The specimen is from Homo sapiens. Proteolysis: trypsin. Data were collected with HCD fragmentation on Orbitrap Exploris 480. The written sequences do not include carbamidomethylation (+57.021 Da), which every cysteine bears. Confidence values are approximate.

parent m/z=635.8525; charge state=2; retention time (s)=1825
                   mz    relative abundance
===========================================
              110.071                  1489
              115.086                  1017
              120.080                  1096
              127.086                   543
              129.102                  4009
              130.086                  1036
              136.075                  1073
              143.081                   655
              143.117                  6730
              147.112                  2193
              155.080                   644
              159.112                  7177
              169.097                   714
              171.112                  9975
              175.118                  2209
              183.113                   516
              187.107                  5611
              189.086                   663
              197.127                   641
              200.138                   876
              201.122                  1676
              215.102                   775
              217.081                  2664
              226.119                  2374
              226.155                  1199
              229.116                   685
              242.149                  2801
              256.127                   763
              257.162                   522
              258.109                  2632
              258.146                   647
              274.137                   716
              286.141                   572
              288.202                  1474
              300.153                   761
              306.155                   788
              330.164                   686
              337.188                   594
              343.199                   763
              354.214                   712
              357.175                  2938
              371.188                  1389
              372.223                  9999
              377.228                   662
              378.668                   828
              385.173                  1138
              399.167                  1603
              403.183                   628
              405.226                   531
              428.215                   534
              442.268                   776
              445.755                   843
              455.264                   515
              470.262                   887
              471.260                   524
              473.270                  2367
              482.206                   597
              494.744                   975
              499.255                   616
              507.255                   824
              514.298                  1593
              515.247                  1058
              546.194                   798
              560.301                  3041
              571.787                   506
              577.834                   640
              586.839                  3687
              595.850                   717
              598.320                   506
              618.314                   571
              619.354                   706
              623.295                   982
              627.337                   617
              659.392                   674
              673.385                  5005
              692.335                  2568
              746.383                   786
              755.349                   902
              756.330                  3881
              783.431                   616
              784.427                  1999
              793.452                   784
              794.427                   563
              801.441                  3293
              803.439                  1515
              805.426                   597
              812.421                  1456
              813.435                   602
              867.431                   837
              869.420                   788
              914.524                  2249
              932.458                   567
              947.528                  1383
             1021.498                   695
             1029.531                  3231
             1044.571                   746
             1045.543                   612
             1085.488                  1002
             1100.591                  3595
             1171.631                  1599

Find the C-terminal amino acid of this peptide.
Lysine, written K.

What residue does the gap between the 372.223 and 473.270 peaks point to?
For a gap of 101.047, the match is threonine (T), with residue mass 101.048.

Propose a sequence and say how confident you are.
VAADLQLSTPQK (99%)

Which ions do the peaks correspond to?
m/z 147.112: y1
m/z 372.223: y3
m/z 473.270: y4
m/z 560.301: y5
m/z 673.385: y6
m/z 801.441: y7
m/z 914.524: y8
m/z 1100.591: y10
m/z 1171.631: y11
m/z 171.112: b2
m/z 242.149: b3
m/z 357.175: b4
m/z 470.262: b5
m/z 598.320: b6
m/z 129.102: y1-H2O
m/z 130.086: y1-NH3
m/z 258.146: y2-NH3
m/z 354.214: y3-H2O
m/z 783.431: y7-H2O
m/z 143.117: a2
m/z 627.337: precursor-NH3++
m/z 258.109: int(AAD)
m/z 286.141: int(STP)
m/z 300.153: int(ADL)
m/z 371.188: int(AADL)
m/z 428.215: int(ADLQ)